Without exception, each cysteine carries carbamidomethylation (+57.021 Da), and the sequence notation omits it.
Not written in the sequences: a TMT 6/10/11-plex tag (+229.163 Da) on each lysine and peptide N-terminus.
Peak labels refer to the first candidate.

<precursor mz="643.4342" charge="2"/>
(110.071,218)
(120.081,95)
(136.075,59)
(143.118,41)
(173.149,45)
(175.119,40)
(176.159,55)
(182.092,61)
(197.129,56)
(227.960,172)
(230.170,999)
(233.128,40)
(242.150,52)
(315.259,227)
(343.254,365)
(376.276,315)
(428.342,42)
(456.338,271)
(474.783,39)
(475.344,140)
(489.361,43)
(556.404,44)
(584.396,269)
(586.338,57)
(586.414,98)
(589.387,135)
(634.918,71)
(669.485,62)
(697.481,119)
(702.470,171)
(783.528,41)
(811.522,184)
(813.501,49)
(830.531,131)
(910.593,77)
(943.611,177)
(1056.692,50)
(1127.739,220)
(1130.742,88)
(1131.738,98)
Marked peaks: y1 +K (376.276), y2 +V (475.344), y3 +N (589.387), y4 +L (702.470), y5 +Q (830.531), y6 +L (943.611), b1 +L (343.254), b2 +L (456.338), b3 +Q (584.396), b4 +L (697.481), b5 +N (811.522), b6 +V (910.593), y5-NH3 (813.501), a1 (315.259), a2 (428.342), a3 (556.404), a4 (669.485), a5 (783.528), prec-NH3 2+ (634.918), internal-LQ (242.150), intact tag (230.170)
Candidate: LLQLNVK (secure, 99%)
Calculated monoisotopic mass: 1284.8535 Da; Mass error: +0.3 ppm; Neutral mass: 1284.854 Da; Residues whose order the peaks leave open: none

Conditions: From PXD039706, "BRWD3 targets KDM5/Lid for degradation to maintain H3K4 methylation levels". The sample was obtained from Drosophila melanogaster. Experimental condition: material: embryos; time: 18-24 h after egg laying; extract: anti-HA immunoprecipitation; mixed conditions: BRWD3-HA IP and Oregon-R control IP, 3 replicates each. Protease used: trypsin. Data were collected with HCD fragmentation on Orbitrap Fusion.